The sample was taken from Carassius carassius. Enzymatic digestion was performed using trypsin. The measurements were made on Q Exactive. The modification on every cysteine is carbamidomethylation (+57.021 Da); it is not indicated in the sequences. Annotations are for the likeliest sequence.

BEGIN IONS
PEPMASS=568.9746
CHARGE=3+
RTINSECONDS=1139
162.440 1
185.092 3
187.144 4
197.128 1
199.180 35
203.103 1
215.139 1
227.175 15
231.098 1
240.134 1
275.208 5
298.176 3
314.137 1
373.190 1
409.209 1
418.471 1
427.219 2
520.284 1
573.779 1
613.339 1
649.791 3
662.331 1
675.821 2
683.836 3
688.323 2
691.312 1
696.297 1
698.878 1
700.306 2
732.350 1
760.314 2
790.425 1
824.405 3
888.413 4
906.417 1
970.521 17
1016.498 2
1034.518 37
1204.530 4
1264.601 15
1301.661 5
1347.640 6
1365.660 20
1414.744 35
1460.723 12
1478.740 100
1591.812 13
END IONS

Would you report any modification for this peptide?
Reportable modification: yes; oxidation on M8.

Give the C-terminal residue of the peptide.
Lysine (K)

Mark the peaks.
y2 +KK = 275.21; y5 +EEE = 662.33; y6 +K = 790.43; y8 +PM[+15.9949] = 1034.52; y10 +TE = 1264.60; y11 +T = 1365.66; y12 +L = 1478.74; y13 +I = 1591.81; b2 +II = 227.18; b11 = 1301.66; y8-CH4SO = 970.52; y8-H2O = 1016.50; y9-NH3(2+) = 573.78; y11-H2O = 1347.64; y12-CH4SO = 1414.74; y12-H2O = 1460.72; a2 = 199.18; TT-H2O internal = 185.09; LT-CO internal = 187.14; LT-H2O internal = 197.13; TT internal = 203.10; LT internal = 215.14; TE internal = 231.10; PM[+15.9949]K internal = 373.19; PM[+15.9949]KEEE internal = 760.31

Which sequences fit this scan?
IILTTEPM[+15.9949]KEEEKK [0.99]

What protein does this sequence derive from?
Synaptic vesicle membrane protein VAT-1 homolog (vat1, A0A6P6JXC7, Carassius auratus), residues 404 to 417; the same sequence is also encoded elsewhere (other genes: 1).